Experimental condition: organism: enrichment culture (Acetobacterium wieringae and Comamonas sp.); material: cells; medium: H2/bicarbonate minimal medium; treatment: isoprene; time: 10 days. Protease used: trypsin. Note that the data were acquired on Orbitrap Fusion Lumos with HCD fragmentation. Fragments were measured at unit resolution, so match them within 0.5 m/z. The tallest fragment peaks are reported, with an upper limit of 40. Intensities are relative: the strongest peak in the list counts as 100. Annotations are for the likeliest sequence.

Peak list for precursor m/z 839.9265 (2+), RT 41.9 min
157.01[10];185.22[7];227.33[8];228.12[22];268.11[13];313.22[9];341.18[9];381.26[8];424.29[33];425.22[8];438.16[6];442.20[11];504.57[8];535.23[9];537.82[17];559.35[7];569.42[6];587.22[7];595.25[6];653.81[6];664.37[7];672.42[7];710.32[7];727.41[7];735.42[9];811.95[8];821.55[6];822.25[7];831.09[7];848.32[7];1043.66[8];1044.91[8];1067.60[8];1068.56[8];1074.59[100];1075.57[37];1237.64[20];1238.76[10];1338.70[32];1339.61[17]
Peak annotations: y4 (535.23), y5 +E (664.37), y6 +A (735.42), y7 +I (848.32), y9 +PE (1074.59), y9^2 (537.82), y10 +Y (1237.64), y11 +T (1338.70), b1 +[Carbamyl]-L (157.01), b2 +A (228.12), b3 +I (341.18), b4 +T (442.20), b4-18 (424.29), b5-18 (587.22), a3 (313.22), prec-18^2 (831.09), b4-18+i (425.22), y9+i (1075.57), y10+i (1238.76), y11+i (1339.61)
Top candidate: [Carbamyl]-LAITYPEIAEMQTR
Estimated probability: 85%
Could also be: none
Modifications: carbamylation on the N-terminus
Calculated monoisotopic mass: 1677.8396 Da
Mass error: -0.7 ppm
Backbone bonds with an ion: 9 of 13
Neutral mass: 1677.838 Da